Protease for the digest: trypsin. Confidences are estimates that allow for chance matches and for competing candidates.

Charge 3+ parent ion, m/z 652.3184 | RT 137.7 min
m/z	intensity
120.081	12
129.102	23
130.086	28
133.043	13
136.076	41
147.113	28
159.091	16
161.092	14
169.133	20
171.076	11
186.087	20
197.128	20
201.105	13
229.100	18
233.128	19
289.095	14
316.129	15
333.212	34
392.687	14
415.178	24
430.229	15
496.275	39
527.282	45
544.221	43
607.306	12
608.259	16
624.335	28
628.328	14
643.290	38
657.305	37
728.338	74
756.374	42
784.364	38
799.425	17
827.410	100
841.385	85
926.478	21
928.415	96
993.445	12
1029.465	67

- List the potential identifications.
  1. VPMWELAVTSGC(+57.02)QYSVK	very strong

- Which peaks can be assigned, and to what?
  147.113 [y(1)+], 333.212 [y(3)+], 496.275 [y(4)+], 624.335 [y(5)+], 784.364 [y(6)+], 392.687 [y(6)++], 841.385 [y(7)+], 928.415 [y(8)+], 1029.465 [y(9)+], 197.128 [b(2)+], 643.290 [b(5)+], 756.374 [b(6)+], 827.410 [b(7)+], 926.478 [b(8)+], 129.102 [y(1)-H2O+], 130.086 [y(1)-NH3+], 607.306 [y(5)-NH3+], 169.133 [a(2)+], 201.105 [internal-PM-CO], 229.100 [internal-PM], 289.095 [internal-C(+57.02)Q], 316.129 [internal-WE], 415.178 [internal-PMW], 544.221 [internal-PMWE], 657.305 [internal-PMWEL], 728.338 [internal-PMWELA], 133.043 [imm(C(cam))], 136.076 [imm(Y)], 159.091 [imm(W)]

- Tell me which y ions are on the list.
  y1, y3, y4, y5, y6, y7, y8 and y9.

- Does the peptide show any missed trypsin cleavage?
  Count: 0.